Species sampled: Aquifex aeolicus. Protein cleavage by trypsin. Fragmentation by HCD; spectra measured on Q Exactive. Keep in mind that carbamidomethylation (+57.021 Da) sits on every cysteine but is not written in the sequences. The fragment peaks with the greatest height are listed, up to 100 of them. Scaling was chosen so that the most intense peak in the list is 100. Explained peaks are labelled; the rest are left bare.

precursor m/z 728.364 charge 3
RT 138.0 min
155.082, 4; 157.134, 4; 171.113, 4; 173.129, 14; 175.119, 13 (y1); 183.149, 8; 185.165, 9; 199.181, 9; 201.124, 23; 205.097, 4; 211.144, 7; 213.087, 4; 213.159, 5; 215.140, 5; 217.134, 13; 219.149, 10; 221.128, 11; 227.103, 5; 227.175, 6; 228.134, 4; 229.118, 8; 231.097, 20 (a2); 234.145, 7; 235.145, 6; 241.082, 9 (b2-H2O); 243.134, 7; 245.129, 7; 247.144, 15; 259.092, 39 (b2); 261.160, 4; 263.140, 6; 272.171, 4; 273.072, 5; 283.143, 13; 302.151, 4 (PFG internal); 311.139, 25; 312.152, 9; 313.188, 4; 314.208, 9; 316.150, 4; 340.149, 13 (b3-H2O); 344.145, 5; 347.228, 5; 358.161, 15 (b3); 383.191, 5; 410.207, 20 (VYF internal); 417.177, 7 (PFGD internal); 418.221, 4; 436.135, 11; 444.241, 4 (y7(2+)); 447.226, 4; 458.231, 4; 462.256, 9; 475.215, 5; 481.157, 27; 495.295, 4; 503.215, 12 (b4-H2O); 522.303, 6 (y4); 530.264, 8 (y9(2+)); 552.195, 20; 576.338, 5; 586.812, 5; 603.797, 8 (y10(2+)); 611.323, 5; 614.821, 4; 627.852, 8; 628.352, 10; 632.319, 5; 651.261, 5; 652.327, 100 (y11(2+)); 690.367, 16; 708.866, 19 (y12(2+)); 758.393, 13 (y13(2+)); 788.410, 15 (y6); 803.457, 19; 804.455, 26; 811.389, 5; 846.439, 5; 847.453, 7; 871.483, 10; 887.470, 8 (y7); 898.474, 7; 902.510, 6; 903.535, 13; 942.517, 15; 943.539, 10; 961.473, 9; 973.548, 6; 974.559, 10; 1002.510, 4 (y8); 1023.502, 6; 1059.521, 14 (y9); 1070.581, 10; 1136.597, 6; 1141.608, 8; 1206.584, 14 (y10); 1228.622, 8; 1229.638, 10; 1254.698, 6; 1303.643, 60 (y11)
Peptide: EEVYFVIPFGDVHEYALR
Reliability: very high
Mods: none | Theoretical neutral mass: 2182.0735 Da | Explained intensity: 39% | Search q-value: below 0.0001 | From protein: Histidine--tRNA ligase (hisS, O66522) | Position in protein: 319-336 | Measured neutral mass: 2182.070 Da